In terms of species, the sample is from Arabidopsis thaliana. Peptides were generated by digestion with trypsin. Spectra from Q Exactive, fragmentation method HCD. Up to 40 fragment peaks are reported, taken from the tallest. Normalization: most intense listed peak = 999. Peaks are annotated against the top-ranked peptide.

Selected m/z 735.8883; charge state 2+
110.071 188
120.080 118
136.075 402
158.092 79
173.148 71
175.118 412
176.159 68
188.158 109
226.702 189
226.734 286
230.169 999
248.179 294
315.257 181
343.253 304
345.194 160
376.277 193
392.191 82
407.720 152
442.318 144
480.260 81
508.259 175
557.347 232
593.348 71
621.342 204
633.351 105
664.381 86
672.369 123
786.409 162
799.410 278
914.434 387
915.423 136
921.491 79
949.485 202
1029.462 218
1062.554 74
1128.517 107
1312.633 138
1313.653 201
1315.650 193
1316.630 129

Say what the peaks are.
- y1, 175.12
- y6, 799.41
- y7, 914.43
- y8, 1029.46
- y9, 1128.52
- b1, 343.25
- b2, 442.32
- b3, 557.35
- b4, 672.37
- b5, 786.41
- b6, 949.49
- b7, 1062.55
- y1-NH3, 158.09
- y3-NH3, 392.19
- a1, 315.26
- a6, 921.49
- Y immonium, 136.08
- cleaved tag, 230.17
- y7 isotope, 915.42

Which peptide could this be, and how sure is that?
[TMT6plex]-IVN[Deamidated]DNYLYAR
Est. probability: 99%

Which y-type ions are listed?
y1, y6, y7, y8 and y9.

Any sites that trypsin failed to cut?
There are none.

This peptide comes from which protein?
Nucleolar protein 56 (AT9943_LOCUS4049, A0A7G2E185), residues 1294 to 1303 (not unique: other genes encoding it, 1).

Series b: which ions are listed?
b1, b2, b3, b4, b5, b6 and b7.